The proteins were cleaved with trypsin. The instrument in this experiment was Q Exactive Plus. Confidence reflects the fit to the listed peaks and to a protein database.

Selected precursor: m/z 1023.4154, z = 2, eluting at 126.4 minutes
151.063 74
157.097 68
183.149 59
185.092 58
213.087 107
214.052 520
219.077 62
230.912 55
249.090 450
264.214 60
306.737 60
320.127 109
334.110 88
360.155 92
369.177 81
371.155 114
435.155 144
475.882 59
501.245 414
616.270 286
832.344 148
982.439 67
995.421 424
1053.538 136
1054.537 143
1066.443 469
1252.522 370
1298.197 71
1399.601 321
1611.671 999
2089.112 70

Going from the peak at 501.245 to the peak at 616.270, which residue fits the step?
They sit 115.025 apart, and that matches aspartate (D) (residue mass 115.027).

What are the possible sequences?
TM[+15.9949]ADPDFWAYTDDYYR 0.99

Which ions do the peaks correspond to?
[(501.245, "y3"), (616.270, "y4"), (832.344, "y6"), (1066.443, "y8"), (1252.522, "y9"), (1399.601, "y10"), (1611.671, "y12"), (249.090, "b2"), (320.127, "b3"), (435.155, "b4"), (185.092, "b2-CH4SO"), (371.155, "b4-CH4SO"), (213.087, "int. DP"), (360.155, "int. PDF")]

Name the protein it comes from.
E3 ubiquitin-protein ligase Praja-1 (Pja1, O55176), residues 296 to 311.

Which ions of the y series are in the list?
y3, y4, y6, y8, y9, y10 and y12.

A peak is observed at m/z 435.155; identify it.
For m/z 435.155, the assignment is b4: the first 4 residues (TMAD), charge 1+.